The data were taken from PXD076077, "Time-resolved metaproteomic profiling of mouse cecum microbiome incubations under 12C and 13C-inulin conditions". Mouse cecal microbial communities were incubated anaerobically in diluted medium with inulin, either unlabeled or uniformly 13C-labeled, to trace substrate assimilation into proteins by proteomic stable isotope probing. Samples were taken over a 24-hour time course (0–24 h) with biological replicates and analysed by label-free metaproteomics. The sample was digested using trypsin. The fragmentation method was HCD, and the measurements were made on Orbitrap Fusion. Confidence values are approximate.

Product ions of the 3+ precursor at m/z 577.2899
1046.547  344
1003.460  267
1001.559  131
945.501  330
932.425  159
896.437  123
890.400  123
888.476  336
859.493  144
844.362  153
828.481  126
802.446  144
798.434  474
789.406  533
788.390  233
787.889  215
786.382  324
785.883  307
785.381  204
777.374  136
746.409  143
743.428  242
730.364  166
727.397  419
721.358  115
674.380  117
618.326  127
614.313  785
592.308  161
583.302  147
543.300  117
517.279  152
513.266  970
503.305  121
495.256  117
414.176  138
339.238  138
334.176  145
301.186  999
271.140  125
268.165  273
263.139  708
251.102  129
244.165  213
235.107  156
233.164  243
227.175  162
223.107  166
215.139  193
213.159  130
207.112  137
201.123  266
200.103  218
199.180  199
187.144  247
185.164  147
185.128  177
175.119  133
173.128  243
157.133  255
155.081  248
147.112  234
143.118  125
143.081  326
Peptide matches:
  AAQFEHTFAITPDGPK (confidence 99%)
Modified residues: none | Elemental formula: C79H116N20O24 | Calculated monoisotopic mass: 1728.8471 Da | Precursor mass error: +0.4 ppm | Bonds covered: 12 of 15 | Neutral mass: 1728.848 Da | Order not fixed by the main ion series: F4-E5, P12-D13
Peak labels: 143.081 b(2), 147.112 y(1), 155.081 GP internal, 157.133 AI-CO internal, 185.128 AI internal, 187.144 IT-CO internal, 200.103 AQ internal, 215.139 IT internal, 244.165 y(2), 271.140 b(3), 301.186 y(3), 414.176 FEH internal, 495.256 y(5)-H2O, 513.266 y(5), 583.302 y(11)-H2O^2, 592.308 y(11)^2, 614.313 y(6), 721.358 y(13)-H2O^2, 727.397 y(7), 730.364 y(13)^2, 785.381 y(14)-H2O^2, 785.883 y(14)-NH3^2, 786.382 y(14)-NH3^2 iso1, 798.434 y(8), 932.425 b(8), 945.501 y(9), 1003.460 b(9), 1046.547 y(10)